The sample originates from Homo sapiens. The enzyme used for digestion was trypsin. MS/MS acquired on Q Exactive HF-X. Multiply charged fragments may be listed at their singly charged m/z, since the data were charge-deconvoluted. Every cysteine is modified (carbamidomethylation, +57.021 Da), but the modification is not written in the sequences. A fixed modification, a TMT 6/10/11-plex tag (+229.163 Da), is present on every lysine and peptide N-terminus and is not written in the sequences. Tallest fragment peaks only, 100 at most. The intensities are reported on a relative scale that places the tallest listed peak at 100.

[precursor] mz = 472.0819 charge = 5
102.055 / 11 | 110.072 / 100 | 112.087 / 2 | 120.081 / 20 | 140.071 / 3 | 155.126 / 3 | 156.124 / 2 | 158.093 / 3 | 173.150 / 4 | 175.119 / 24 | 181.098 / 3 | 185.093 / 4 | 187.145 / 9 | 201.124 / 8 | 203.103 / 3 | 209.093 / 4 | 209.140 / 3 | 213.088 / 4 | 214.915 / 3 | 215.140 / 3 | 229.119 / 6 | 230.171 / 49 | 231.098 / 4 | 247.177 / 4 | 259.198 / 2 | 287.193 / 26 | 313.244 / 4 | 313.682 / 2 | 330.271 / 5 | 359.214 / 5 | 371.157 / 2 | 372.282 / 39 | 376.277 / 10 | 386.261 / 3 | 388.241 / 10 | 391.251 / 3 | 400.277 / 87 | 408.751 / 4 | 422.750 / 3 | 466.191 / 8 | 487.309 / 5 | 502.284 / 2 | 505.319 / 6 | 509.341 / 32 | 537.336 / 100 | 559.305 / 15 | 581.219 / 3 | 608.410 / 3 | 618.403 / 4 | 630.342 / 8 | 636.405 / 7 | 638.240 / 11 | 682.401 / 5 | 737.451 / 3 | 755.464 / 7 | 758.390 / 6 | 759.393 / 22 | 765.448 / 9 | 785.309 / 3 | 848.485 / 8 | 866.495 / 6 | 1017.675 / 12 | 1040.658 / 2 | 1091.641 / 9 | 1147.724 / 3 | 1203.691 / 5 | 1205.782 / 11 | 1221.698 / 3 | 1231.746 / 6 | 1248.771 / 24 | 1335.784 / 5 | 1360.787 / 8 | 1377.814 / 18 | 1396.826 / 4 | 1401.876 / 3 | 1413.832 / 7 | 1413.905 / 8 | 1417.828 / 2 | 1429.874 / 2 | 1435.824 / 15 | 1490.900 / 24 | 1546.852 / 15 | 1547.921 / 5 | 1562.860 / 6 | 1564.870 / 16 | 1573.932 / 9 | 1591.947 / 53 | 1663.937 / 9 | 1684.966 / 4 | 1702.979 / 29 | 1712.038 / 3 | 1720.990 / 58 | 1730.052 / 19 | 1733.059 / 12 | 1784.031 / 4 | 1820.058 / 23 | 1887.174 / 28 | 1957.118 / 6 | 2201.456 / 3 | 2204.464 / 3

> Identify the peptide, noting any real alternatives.
GIHVETLETEKKER (99%)

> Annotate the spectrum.
175.119 = y1 | 1147.724 = y5 | 1248.771 = y6 | 1377.814 = y7 | 1490.900 = y8 | 1591.947 = y9 | 1720.990 = y10 | 1820.058 = y11 | 1957.118 = y12 | 287.193 = b1 | 400.277 = b2 | 537.336 = b3 | 636.405 = b4 | 765.448 = b5 | 866.495 = b6 | 848.485 = b11^2 | 1091.641 = b13^2 | 158.093 = y1-17 | 1231.746 = y6-17 | 1360.787 = y7-17 | 1573.932 = y9-18 | 1702.979 = y10-18 | 259.198 = a1 | 372.282 = a2 | 509.341 = a3 | 608.410 = a4 | 737.451 = a5 | 187.145 = int. TL-28 | 201.124 = int. VE-28 | 203.103 = int. ET-28 | 213.088 = int. ET-18 | 215.140 = int. TL | 229.119 = int. VE | 231.098 = int. ET | 487.309 = int. EK | 102.055 = Imm-E | 110.072 = Imm-H | 112.087 = Imm-R-17 | 230.171 = intact tag

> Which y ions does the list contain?
y1, y5, y6, y7, y8, y9, y10, y11 and y12.

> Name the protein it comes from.
Poly(A)-specific ribonuclease PARN (PARN, O95453), residues 224 to 237.